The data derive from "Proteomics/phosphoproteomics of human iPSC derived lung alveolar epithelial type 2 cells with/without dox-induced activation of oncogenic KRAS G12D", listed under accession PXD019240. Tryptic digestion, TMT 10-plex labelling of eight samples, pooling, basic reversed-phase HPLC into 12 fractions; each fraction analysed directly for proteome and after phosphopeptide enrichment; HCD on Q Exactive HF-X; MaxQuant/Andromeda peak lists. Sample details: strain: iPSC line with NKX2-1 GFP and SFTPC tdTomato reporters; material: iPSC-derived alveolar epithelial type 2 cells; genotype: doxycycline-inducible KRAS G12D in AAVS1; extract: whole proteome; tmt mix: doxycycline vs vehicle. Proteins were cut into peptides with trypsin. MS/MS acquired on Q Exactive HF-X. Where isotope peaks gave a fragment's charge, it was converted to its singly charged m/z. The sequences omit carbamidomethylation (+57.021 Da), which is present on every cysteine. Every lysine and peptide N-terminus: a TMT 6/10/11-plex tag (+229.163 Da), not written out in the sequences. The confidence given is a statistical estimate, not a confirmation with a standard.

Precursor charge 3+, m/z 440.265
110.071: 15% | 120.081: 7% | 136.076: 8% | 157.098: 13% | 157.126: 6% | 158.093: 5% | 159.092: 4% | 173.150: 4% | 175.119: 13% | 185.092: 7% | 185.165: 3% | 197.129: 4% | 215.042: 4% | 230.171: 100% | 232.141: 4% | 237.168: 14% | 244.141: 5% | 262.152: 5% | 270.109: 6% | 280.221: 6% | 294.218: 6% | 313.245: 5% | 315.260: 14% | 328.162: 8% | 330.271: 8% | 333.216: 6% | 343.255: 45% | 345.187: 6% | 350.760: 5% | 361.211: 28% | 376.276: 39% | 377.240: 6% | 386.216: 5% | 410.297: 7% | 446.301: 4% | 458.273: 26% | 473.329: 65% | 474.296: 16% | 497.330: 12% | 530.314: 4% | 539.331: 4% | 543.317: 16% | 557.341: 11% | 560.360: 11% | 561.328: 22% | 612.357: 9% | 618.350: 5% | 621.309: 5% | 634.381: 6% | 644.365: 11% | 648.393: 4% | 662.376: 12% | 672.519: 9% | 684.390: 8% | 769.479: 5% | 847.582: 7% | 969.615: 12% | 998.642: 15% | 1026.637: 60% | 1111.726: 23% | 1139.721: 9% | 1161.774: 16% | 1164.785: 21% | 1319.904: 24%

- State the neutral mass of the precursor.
  A neutral mass of 1317.773 Da follows from (m/z − 1.00728) × 3.

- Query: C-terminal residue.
  Lysine, i.e. K.

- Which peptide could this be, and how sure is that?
  #1 MISTPSPK (0.99)

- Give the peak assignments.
  376.28 (y1) | 473.33 (y2) | 237.17 (y2^2) | 560.36 (y3) | 361.21 (b1) | 474.30 (b2) | 561.33 (b3) | 662.38 (b4) | 543.32 (b3-18) | 644.37 (b4-18) | 333.22 (a1) | 446.30 (a2) | 634.38 (a4) | 230.17 (tag ion)

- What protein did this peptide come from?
  Nuclear cap-binding protein subunit 3 (NCBP3, Q53F19), residues 410 to 417.

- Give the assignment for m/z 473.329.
  m/z 473.329 is identified as y2, representing the last 2 residues (PK), charge 1+.

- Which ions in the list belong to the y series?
  y1, y2 and y3.

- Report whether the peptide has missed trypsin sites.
  There are none.